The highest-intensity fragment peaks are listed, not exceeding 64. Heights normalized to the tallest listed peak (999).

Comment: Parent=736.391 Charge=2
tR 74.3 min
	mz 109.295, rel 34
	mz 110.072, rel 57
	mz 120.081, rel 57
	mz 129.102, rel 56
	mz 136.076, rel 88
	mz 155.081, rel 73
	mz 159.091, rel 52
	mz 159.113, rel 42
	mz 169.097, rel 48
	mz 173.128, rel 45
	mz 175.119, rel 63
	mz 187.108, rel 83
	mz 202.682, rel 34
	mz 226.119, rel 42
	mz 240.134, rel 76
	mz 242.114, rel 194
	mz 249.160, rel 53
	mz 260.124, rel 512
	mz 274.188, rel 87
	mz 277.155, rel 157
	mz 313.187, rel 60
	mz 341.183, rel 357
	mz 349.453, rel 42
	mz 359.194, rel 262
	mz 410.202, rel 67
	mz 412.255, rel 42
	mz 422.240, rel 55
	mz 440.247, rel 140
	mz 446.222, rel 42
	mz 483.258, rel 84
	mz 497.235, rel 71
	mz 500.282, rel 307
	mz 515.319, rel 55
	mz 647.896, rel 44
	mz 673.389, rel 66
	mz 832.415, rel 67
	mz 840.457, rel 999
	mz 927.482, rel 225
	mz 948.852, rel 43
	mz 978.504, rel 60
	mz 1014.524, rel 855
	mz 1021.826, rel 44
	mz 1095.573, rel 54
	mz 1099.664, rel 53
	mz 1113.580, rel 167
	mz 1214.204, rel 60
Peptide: VSATVSSPGSVPEVR (confident)
Modified residues: none | Theoretical neutral mass: 1470.7678 Da | Matched intensity: 75% | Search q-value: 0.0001 | Observed mass: 1470.767 Da | Order taken from the database: V1-S2, A3-T4, P8-V11, P12-E13
Peak identities:
m/z 175.119: y1
m/z 274.188: y2
m/z 500.282: y4
m/z 840.457: y8
m/z 927.482: y9
m/z 1014.524: y10
m/z 1113.580: y11
m/z 187.108: b2
m/z 359.194: b4
m/z 483.258: y4-NH3
m/z 1095.573: y11-H2O
m/z 169.097: b2-H2O
m/z 240.134: b3-H2O
m/z 341.183: b4-H2O
m/z 440.247: b5-H2O
m/z 159.113: a2
m/z 155.081: int. PG
m/z 242.114: int. SPG
m/z 260.124: int. SAT

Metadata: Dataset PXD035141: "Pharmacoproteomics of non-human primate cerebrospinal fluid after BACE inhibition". organism=Macaca mulatta. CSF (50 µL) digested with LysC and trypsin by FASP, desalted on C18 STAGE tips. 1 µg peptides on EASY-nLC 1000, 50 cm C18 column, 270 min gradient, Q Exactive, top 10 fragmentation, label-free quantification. Sample details: material: cerebrospinal fluid. Proteins were digested with trypsin. Data were collected with HCD fragmentation on Q Exactive.